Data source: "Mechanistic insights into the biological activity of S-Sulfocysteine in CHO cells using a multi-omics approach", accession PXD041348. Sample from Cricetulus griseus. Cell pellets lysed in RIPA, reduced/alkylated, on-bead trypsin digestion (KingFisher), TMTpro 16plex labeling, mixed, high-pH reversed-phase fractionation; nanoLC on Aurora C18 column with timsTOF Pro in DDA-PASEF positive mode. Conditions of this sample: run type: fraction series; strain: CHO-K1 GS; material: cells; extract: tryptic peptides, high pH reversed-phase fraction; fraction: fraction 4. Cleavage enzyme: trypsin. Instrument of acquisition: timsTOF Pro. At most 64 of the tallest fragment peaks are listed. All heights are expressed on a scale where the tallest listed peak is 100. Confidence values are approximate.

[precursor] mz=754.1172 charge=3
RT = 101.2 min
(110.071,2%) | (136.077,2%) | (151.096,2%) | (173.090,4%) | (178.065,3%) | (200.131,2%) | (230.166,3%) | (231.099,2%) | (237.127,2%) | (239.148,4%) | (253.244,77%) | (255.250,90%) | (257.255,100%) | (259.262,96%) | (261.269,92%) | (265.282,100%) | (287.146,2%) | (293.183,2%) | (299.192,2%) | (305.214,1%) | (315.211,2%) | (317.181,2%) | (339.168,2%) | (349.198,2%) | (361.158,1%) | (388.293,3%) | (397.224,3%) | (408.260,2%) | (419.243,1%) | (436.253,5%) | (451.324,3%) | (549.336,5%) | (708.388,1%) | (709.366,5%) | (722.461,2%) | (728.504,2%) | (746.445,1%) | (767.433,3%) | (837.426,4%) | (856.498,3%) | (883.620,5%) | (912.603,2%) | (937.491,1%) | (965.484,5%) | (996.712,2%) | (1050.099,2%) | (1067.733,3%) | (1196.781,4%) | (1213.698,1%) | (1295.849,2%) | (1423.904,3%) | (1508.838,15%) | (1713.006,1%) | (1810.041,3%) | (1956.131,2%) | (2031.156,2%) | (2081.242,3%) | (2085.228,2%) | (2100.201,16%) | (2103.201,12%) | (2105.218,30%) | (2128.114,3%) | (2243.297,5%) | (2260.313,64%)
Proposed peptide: [+304.2071]-MIC[+57.0215]QQVEAIK[+304.2071]K[+304.2071] [90%]
PTMs: a TMTpro tag on the N-terminus, carbamidomethylation on C3, a TMTpro tag on K10 and a TMTpro tag on K11; Monoisotopic mass: 2259.3265 Da; Explained intensity: 14%; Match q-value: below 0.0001; Measured neutral mass: 2259.330 Da; Stretches of unproven order: none
Fragment assignments:
(110.071,2%) (n/a) | (136.077,2%) (n/a) | (151.096,2%) (n/a) | (173.090,4%) (n/a) | (178.065,3%) (n/a) | (200.131,2%) (n/a) | (230.166,3%) (n/a) | (231.099,2%) (n/a) | (237.127,2%) (n/a) | (239.148,4%) (n/a) | (253.244,77%) (n/a) | (255.250,90%) (n/a) | (257.255,100%) (n/a) | (259.262,96%) (n/a) | (261.269,92%) (n/a) | (265.282,100%) (n/a) | (287.146,2%) (n/a) | (293.183,2%) (n/a) | (299.192,2%) (n/a) | (305.214,1%) (whole tag) | (315.211,2%) (n/a) | (317.181,2%) (n/a) | (339.168,2%) (n/a) | (349.198,2%) (n/a) | (361.158,1%) (n/a) | (388.293,3%) (n/a) | (397.224,3%) (n/a) | (408.260,2%) (a1) | (419.243,1%) (n/a) | (436.253,5%) (b1) | (451.324,3%) (n/a) | (549.336,5%) (b2) | (708.388,1%) (n/a) | (709.366,5%) (b3) | (722.461,2%) (n/a) | (728.504,2%) (n/a) | (746.445,1%) (n/a) | (767.433,3%) (n/a) | (837.426,4%) (b4) | (856.498,3%) (y9^2) | (883.620,5%) (y2) | (912.603,2%) (n/a) | (937.491,1%) (a5) | (965.484,5%) (b5) | (996.712,2%) (y3) | (1050.099,2%) (n/a) | (1067.733,3%) (y4) | (1196.781,4%) (y5) | (1213.698,1%) (n/a) | (1295.849,2%) (y6) | (1423.904,3%) (y7) | (1508.838,15%) (n/a) | (1713.006,1%) (n/a) | (1810.041,3%) (n/a) | (1956.131,2%) (n/a) | (2031.156,2%) (n/a) | (2081.242,3%) (n/a) | (2085.228,2%) (n/a) | (2100.201,16%) (n/a) | (2103.201,12%) (n/a) | (2105.218,30%) (n/a) | (2128.114,3%) (n/a) | (2243.297,5%) (n/a) | (2260.313,64%) (precursor)